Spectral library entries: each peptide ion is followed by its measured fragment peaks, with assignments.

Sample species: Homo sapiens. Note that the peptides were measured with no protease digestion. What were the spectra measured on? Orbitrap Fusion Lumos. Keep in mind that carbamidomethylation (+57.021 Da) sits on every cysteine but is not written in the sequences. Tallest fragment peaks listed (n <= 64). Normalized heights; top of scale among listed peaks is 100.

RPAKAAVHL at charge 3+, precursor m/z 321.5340
104.071 27
110.071 69 imm H
112.087 5 imm R-NH3
113.586 7
122.081 100
129.102 58
130.086 6
132.102 5 y1
141.054 7
141.102 5
143.118 37
147.112 12
156.076 7
157.108 7
165.123 4
171.112 11
173.209 3
178.153 6
183.149 4
195.086 4
195.112 6
200.139 5
209.139 5
218.149 12
222.159 4
228.596 8
244.959 3
248.670 4
251.149 6 y2-H2O
253.663 7 b5-H2O++
254.161 19 b2
262.667 6 b5++
266.148 5
269.160 42 y2
279.192 7
283.676 5
290.160 5
292.138 8
297.202 16 a3
307.186 7 b3-H2O
308.171 10 b3-NH3
325.197 26 b3
333.722 12
335.111 5
342.223 15
360.713 4
363.105 5
379.208 7 int. AAVH
390.191 5
402.252 15
428.285 20
439.263 6 y4
453.291 8 b4
473.259 17
510.301 8 y5
595.363 6 b6
622.367 7
646.368 6
660.709 6
690.971 6
717.540 6
719.420 15
811.619 7
889.469 7
Confidence in the match: 99%

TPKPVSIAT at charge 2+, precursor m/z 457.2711
102.055 7 y1-H2O
104.070 20
120.065 49 y1
121.278 3
122.081 35
125.484 3
129.102 12
129.118 4
130.049 8
132.102 7
134.081 7
136.075 12
136.788 3
151.339 4
157.133 6
159.112 10 int. VS-CO
161.264 4
173.092 27 y2-H2O
173.128 10
178.150 7
187.107 7 int. VS
188.856 4
190.546 5
191.103 30 y2
197.127 5 int. PV
199.107 10 b2
199.404 4
226.154 10 int. PK
229.466 4
241.374 5
249.159 9
263.507 5
277.249 5
282.677 7
305.188 6
327.201 8 b3
375.746 8
426.251 8
448.264 16 p-H2O++
468.281 7 int. PVSIA
510.747 6
525.340 10
569.327 9 y6-H2O
592.345 40 b6-H2O
610.354 97 b6
663.381 11
681.392 10
698.255 9
705.428 22 b7-H2O
723.438 100 b7
730.840 7
792.289 13
794.477 29 b8
Confidence in the match: 99%

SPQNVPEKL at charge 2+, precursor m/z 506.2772
101.071 11 imm Q
104.071 21
122.081 46
129.102 48
132.102 5 y1
147.112 3
157.097 17 a2
178.151 4
185.092 17 b2
207.112 3
226.118 9 int. PQ
227.102 10 int. PE
240.133 9
243.108 4 int. QN
243.170 3 y2-NH3
260.197 23 y2
280.211 4
297.155 4
313.150 5 b3
325.150 4
337.186 4 int. PEK-H2O
340.160 6 int. PQN
349.128 6
355.196 21 int. PEK
367.138 17
382.171 3
385.148 6
405.229 6 y7-H2O++
410.166 5 b4-NH3
411.234 4
427.192 21 b4
439.228 11 int. PQNV
449.734 5
468.283 3 y4-H2O
481.240 6
486.292 96 y4
488.175 5
488.211 6
497.270 6 p-H2O++
497.766 10 p-NH3++
498.266 17 a5
509.234 9 b5-NH3
526.261 49 b5
536.975 4
537.644 4
585.360 10 y5
603.968 3
665.320 3 int. PQNVPE
677.890 3
682.513 3
699.403 30 y6
735.333 6 b7-NH3
752.358 18 b7
809.452 5 y7-H2O
810.435 20 y7-NH3
827.461 35 y7
833.284 3
890.326 15
907.494 13 y8-NH3
924.517 100 y8
1010.610 68
1011.540 58 p
1019.593 5
1019.730 5
Confidence in the match: 99%

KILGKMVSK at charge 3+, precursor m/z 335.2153
101.107 4 a1
104.052 9 imm M
104.071 16
110.071 5
120.080 7
122.081 23
129.102 100 y1-H2O
130.086 18 y1-NH3
141.102 3
147.113 22 y1
149.023 4
156.076 5
160.942 7
160.951 12
169.097 3
171.112 5
171.149 9
178.151 8
178.965 7
180.947 11
183.149 3
186.124 16
197.164 20
198.123 5
199.107 4
199.180 12
203.121 8
216.134 16 y2-H2O
220.954 3
225.159 11 b2-NH3
231.115 3
234.144 56 y2
234.177 5
240.951 10
240.964 19
244.165 4
255.182 5
272.937 3
274.935 26
284.185 4
285.454 3
299.153 4
299.207 5 int. LGK
318.147 3 int. MVS
325.188 4 y6++
331.190 4
333.212 19 y3
337.672 4
360.915 16
362.234 3
391.137 4
395.264 4 b4-NH3
402.233 5
403.177 16
416.231 7 int. GKMV
430.250 4 int. LGKM
442.905 5
464.254 18 y4
502.243 10
529.317 7
546.831 5
642.337 5
649.370 39 y6
762.456 14 y7
Confidence in the match: 99%